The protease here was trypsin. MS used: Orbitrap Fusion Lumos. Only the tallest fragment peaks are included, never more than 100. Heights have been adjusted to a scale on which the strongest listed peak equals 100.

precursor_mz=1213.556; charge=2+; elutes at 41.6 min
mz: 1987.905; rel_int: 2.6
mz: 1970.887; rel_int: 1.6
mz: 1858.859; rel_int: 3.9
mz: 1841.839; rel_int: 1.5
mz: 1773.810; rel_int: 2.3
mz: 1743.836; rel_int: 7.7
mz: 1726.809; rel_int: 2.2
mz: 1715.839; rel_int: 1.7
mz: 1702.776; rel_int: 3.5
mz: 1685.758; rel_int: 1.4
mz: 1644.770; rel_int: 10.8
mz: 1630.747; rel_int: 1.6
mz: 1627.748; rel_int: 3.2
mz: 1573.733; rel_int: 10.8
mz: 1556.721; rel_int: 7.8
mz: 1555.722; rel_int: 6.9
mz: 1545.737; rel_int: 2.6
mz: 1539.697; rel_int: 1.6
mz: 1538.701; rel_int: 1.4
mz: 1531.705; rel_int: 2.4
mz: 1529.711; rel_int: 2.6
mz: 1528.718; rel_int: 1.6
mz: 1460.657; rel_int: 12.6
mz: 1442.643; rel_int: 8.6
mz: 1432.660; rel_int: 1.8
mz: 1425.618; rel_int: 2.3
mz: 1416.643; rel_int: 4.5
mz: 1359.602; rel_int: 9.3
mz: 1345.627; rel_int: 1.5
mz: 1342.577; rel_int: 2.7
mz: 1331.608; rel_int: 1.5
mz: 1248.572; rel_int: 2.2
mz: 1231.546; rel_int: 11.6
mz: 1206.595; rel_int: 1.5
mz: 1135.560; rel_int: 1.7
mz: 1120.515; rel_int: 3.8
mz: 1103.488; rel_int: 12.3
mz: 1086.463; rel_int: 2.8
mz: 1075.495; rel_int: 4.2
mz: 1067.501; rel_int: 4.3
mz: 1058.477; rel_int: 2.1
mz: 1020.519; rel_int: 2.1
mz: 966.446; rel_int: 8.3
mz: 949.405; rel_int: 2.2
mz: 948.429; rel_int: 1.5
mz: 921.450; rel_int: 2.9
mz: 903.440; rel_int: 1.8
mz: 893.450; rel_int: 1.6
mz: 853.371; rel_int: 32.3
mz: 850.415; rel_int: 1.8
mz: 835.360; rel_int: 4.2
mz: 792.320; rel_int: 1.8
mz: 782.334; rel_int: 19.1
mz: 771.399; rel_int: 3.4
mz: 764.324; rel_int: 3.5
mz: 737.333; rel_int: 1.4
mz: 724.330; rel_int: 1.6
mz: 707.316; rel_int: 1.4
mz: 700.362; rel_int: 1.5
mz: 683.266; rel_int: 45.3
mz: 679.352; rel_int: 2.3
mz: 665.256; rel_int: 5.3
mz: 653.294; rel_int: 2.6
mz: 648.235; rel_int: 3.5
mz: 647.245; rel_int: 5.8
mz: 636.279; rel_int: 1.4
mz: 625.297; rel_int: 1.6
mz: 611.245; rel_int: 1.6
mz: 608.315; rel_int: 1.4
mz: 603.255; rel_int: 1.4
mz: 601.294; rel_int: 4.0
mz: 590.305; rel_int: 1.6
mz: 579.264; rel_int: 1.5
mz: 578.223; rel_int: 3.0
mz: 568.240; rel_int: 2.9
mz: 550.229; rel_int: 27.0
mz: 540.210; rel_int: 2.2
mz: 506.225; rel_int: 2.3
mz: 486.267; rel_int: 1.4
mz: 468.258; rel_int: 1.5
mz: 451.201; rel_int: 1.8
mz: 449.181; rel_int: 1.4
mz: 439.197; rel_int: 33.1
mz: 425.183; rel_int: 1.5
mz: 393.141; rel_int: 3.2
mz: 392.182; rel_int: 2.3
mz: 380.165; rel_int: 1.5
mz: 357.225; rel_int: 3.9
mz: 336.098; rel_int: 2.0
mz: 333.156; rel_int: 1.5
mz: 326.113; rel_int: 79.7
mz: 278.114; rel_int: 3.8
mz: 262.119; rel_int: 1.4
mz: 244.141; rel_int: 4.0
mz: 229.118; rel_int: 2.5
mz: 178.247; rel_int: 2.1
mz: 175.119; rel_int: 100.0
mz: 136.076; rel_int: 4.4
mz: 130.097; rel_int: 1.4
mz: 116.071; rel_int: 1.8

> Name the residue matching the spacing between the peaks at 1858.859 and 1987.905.
The gap amounts to 129.046; the matching residue is glutamate (E) at residue mass 129.043.

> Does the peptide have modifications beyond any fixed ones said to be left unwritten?
Yes. The peptide carries the following: trioxidation on C20.

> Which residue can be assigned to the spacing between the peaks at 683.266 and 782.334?
The interval measures 99.068 and matches valine (V), residue mass 99.068.

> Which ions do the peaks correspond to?
mz,ion
136.076,imm. Y
175.119,y1
229.118,b2
262.119,NF internal
278.114,YN internal
326.113,y2
333.156,NFA internal
380.165,GNAH internal
392.182,b3
393.141,DYN internal
425.183,YNF internal
439.197,y3
451.201,NAHQ internal
506.225,b4
540.210,DYNF internal
550.229,y4-H2O
568.240,y4
625.297,a5
653.294,b5
665.256,y5-H2O
683.266,y5
724.330,b6
764.324,b7-NH3
782.334,y6
835.360,y7-H2O
853.371,y7
948.429,b9-H2O
949.405,b9-NH3
1067.501,y9
1075.495,a10
1086.463,b10-NH3
1103.488,b10
1231.546,b11
1331.608,a12
1342.577,b12-NH3
1359.602,b12
1432.660,a13
1442.643,b13-H2O
1460.657,b13
1531.705,y13
1545.737,a14
1555.722,b14-H2O
1556.721,b14-NH3
1573.733,b14
1627.748,b15-NH3
1644.770,b15
1685.758,y15-NH3
1702.776,y15
1715.839,a16
1726.809,b16-NH3
1743.836,b16
1773.810,y16
1841.839,b17-NH3
1858.859,b17
1970.887,b18-NH3
1987.905,b18

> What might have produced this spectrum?
IDYNFAGNAHQQTIAVDELC(+47.98)R, 90%

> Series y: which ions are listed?
y1, y2, y3, y4, y5, y6, y7, y9, y13, y15 and y16.

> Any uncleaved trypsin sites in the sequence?
Count: 0.

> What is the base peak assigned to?
Identity of m/z 175.119: y1 - the last residue (R), charge 1+.

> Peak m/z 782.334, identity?
m/z 782.334 is identified as y6, representing the last 6 residues (VDELCR), charge 1+.